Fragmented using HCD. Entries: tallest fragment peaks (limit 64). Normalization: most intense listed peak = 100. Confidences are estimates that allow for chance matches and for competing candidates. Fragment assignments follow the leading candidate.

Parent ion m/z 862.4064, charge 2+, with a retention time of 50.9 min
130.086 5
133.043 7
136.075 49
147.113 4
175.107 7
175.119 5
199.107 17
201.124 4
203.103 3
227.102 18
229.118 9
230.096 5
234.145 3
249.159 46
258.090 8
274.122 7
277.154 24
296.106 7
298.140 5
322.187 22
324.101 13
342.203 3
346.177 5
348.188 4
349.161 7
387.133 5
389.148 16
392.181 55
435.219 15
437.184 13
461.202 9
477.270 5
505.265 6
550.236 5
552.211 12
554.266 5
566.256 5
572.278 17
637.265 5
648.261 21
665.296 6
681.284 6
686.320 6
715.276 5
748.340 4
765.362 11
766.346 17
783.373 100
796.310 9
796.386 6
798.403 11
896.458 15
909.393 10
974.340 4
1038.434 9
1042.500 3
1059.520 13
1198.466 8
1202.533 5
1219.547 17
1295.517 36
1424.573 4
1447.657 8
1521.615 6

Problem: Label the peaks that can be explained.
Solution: y1 147.113, y2 234.145, y3 348.188, y4 435.219, y5 572.278, y6 686.320, y7 783.373, y8 896.458, y9 1059.520, y10 1219.547, y12 1447.657, b2 277.154, b3 392.181, b4 505.265, b5 665.296, y1-NH3 130.086, y5-H2O 554.266, y7-H2O 765.362, y7-NH3 766.346, y9-NH3 1042.500, y10-NH3 1202.533, a2 249.159, a4 477.270, internal LD-CO 201.124, internal LD 229.118, internal LC[Carbamidomethyl] 274.122, internal C[Carbamidomethyl]Y-CO 296.106, internal C[Carbamidomethyl]Y 324.101, internal LDL 342.203, internal PNH 349.161, internal DLC[Carbamidomethyl] 389.148, internal LC[Carbamidomethyl]Y 437.184, internal PNHSN 550.236, internal DLC[Carbamidomethyl]Y 552.211, internal PNHSNS 637.265, imm C(cam) 133.043, imm Y 136.075

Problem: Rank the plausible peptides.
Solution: {"YLDLC[Carbamidomethyl]YIPNHSNSK": 0.99}

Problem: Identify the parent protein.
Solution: Microtubule-associated protein 1B (MAP1B, P46821), residues 2357 to 2370.

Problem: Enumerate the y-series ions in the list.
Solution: y1, y2, y3, y4, y5, y6, y7, y8, y9, y10 and y12.

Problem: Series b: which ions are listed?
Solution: b2, b3, b4 and b5.